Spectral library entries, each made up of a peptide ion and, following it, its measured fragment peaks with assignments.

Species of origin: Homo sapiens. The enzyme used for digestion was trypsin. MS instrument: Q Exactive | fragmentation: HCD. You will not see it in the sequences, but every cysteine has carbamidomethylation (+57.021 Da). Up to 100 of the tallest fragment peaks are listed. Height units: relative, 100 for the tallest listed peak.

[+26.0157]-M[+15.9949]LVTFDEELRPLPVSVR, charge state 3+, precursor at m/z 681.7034
100.077 3
102.056 2 "imm(E)"
110.060 2
110.072 6
120.081 25 "imm(F)"
129.102 2
136.076 2
146.064 3 "a1"
158.093 2 "y1-NH3"
169.134 2 "int(PV-CO)"
173.128 2
174.058 14 "b1"
175.119 20 "y1"
183.113 2
183.149 2
195.113 2
195.149 28
197.128 3 "int(PV)"
209.103 2
215.139 12 "int(EL-CO)"
221.129 2
223.143 13 "b2-CH4SO"
225.043 2
243.133 6 "int(EL)"
259.148 73 "a2"
287.143 42 "b2"
294.218 8
299.059 2
322.213 2 "b3-CH4SO"
344.194 4 "y3-NH3"
358.216 19 "a3"
377.216 3
386.211 6 "b3"
469.249 2 "b4-H2O"
518.836 16 "y9^2"
557.344 6 "y5"
583.357 3 "y10^2"
588.309 3
606.285 21
645.686 4
647.877 24 "y11^2"
660.372 2 "precursor-CH4SO^3"
660.706 18
705.390 12 "y12^2"
767.480 11 "y7"
776.391 7
778.926 20 "y13^2"
779.425 22 "y13^2 iso1"
807.434 3
820.951 3
829.450 75 "y14^2"
829.951 100 "y14^2 iso1"
870.463 2 "y15-NH3^2"
878.985 65 "y15^2"
879.487 76 "y15^2 iso1"
935.529 9 "y16^2"
940.521 6
1019.630 4 "y9-NH3"
1104.596 4
1150.580 4
Estimated probability: 0.90